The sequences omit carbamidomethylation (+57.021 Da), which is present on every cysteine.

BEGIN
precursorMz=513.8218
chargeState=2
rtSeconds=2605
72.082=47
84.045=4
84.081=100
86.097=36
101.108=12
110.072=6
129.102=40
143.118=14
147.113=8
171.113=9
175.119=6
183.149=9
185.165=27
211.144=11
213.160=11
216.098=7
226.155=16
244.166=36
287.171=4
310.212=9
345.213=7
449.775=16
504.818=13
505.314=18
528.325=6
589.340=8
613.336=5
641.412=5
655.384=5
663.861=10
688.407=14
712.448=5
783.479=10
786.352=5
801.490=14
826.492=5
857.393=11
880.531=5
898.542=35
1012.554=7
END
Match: KPLVLMTPK (prob. 99%)
Modified residues: none | Elemental formula: C48H87N11O11S | Monoisotopic mass: 1025.6307 Da | Matched intensity: 75% | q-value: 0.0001 | Order not shown by the fragments: L5-M6
Peak assignments:
* 147.113 = y1
* 244.166 = y2
* 345.213 = y3
* 589.340 = y5
* 688.407 = y6
* 801.490 = y7
* 898.542 = y8
* 449.775 = y8++
* 226.155 = b2
* 783.479 = b7
* 880.531 = b8
* 129.102 = y1-H2O
* 211.144 = b4-NH3++
* 101.108 = a1
* 504.818 = precursor-H2O++
* 505.314 = precursor-NH3++
* 310.212 = internal-PLV
* 655.384 = internal-PLVLMT
* 72.082 = Imm-V
* 84.081 = Imm-K-NH3
* 86.097 = Imm-L/I
Another precursor seems to contribute: VLTGGVDANALQRPK (3+, m/z 513.63): b2 213.160, y4 528.325, y5 641.412, y6 712.448, y7 826.492, y9 1012.554

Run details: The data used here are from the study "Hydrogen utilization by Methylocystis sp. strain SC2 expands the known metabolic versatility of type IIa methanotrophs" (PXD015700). Sample origin: Methylocystis hydrogenophila. The sample: strain: SC2; material: cells. Proteolytic enzyme: trypsin. Note that the instrument was Q Exactive.